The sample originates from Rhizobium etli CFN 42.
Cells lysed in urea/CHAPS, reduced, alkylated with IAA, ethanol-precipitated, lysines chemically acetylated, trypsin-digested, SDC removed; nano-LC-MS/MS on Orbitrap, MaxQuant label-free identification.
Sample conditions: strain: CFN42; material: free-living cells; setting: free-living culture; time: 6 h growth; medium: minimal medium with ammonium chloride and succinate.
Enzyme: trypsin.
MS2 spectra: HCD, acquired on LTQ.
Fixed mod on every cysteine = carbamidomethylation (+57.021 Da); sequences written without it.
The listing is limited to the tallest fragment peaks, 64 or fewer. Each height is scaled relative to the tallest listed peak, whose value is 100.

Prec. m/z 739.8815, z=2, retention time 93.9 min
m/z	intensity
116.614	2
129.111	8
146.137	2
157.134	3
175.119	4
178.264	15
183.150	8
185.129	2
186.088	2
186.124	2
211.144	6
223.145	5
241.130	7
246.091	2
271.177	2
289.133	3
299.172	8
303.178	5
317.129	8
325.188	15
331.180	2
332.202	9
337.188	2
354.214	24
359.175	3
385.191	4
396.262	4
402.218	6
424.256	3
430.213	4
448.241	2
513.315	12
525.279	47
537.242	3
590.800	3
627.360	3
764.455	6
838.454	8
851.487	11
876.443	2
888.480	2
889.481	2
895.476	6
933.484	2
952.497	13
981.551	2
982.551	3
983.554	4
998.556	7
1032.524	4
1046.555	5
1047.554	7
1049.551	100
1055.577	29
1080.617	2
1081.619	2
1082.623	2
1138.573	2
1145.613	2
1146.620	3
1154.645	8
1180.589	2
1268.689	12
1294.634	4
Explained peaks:
157.13,a2
175.12,y1
183.15,int PL-28
185.13,b2
186.09,int AGG
211.14,int PL
246.09,int GGM
271.18,a4
299.17,b4
303.18,y3
317.13,int AGGM
325.19,int NPL
402.22,a5
430.21,b5
448.24,y9^2
513.32,y5
525.28,y11^2
537.24,int PGGPNN
590.80,y12^2
627.36,y6
838.45,y8
895.48,y9
952.50,y10
1032.52,y11-17
1049.55,y11
1180.59,y12
1294.63,y14
Rank 1: LAGGMPGGPNNPLGAR (very strong, 99%)
Modifications: none; Error: +1.7 ppm; Explained intensity: 57%; Species: Rhizobium etli; Neutral mass: 1477.748 Da